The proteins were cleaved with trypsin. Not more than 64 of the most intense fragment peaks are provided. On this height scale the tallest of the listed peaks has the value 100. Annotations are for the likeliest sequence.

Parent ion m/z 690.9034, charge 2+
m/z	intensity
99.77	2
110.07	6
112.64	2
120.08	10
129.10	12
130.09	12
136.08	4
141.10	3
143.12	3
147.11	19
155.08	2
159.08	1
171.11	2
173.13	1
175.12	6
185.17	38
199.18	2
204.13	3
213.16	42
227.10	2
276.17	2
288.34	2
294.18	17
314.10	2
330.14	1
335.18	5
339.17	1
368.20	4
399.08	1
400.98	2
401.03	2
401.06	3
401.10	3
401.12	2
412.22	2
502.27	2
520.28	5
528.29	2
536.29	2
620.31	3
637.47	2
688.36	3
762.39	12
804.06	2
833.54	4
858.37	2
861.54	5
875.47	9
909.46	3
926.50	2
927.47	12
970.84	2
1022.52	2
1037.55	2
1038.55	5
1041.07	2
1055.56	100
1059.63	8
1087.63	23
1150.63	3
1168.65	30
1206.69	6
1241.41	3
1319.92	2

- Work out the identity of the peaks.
  y1 = 147.11 | y2 = 294.18 | y4 = 520.28 | y6 = 688.36 | y9 = 1055.56 | y9(2+) = 528.29 | y10 = 1168.65 | b2 = 213.16 | b8 = 861.54 | b10 = 1087.63 | y1-H2O = 129.10 | y1-NH3 = 130.09 | y2-H2O = 276.17 | y4-H2O = 502.27 | y9-H2O = 1037.55 | y9-NH3 = 1038.55 | y10-H2O = 1150.63 | a2 = 185.17 | a8 = 833.54 | a10 = 1059.63 | internal-PE = 227.10 | internal-PNR = 368.20 | internal-PNRPA = 536.29 | immonium F = 120.08

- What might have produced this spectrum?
  VLLPNRPAPEFK, 0.99

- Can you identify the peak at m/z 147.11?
  m/z 147.11 is due to y1, that is, the last residue (K), charge 1+.